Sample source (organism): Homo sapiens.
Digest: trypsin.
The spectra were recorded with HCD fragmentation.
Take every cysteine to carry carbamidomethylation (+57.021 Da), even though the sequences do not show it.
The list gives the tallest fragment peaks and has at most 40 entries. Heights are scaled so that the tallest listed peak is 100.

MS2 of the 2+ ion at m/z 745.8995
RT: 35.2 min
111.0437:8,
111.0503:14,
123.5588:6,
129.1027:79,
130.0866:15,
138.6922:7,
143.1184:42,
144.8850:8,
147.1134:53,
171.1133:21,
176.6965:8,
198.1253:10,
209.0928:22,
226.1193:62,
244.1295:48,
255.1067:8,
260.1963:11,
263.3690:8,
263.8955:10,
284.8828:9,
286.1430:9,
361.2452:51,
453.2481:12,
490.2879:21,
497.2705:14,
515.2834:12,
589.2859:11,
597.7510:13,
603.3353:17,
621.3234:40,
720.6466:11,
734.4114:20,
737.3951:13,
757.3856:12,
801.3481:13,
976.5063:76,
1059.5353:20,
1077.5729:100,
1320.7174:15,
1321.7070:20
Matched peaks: 147.11 = y1 | 260.20 = y2 | 361.25 = y3 | 490.29 = y4 | 621.32 = y5 | 734.41 = y6 | 976.51 = y8 | 1077.57 = y9 | 603.34 = y10++ | 171.11 = b2 | 286.14 = b3 | 515.28 = b5 | 757.39 = b7 | 129.10 = y1-H2O | 130.09 = y1-NH3 | 1059.54 = y9-H2O | 497.27 = b5-H2O | 143.12 = a2 | 737.40 = prec-NH3++ | 244.13 = DK internal
Likeliest peptide: AVDKTNQLMETLK
Reliability: 99%
Molecular formula: C63H111N17O22S | Precursor error: +2.3 ppm | Share of listed intensity explained: 71% | Bond coverage: 10 of 12 | Organism: Homo sapiens